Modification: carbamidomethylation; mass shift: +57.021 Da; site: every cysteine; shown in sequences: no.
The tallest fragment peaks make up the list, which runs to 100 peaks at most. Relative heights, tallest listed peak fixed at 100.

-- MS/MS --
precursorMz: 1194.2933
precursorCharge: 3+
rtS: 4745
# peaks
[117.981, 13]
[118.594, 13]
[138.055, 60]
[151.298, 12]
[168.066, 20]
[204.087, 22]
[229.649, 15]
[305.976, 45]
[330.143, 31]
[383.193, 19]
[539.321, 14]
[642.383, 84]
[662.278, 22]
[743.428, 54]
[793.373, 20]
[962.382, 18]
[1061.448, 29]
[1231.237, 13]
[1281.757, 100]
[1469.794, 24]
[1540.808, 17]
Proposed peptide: (+42.01)-ASFANEDGQVSPGSLLLAGAIAGMPAASLVTPADVIK (very low)
Measured neutral mass: 3579.858 Da
Peak labels: y6 (642.383), y7 (743.428), y15 (1469.794), b6 (662.278), b9 (962.382), b10 (1061.448), b3-18 (330.143), internal PADV (383.193), internal PAASLV (539.321)

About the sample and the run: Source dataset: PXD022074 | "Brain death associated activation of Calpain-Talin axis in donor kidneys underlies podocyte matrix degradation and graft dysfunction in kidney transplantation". The sample was prepared from Homo sapiens. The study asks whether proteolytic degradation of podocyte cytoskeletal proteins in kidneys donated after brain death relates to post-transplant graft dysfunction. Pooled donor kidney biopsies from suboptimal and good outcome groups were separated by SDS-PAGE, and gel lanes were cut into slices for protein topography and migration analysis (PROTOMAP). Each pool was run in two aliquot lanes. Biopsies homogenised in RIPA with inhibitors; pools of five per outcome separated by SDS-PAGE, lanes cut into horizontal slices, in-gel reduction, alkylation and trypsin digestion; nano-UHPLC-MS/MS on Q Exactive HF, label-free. Recorded for this sample: run type: fraction series; material: kidney cortex biopsy, pooled; fraction: gel slice 10. Proteins were proteolysed with trypsin. The mass spectrometer was Q Exactive HF.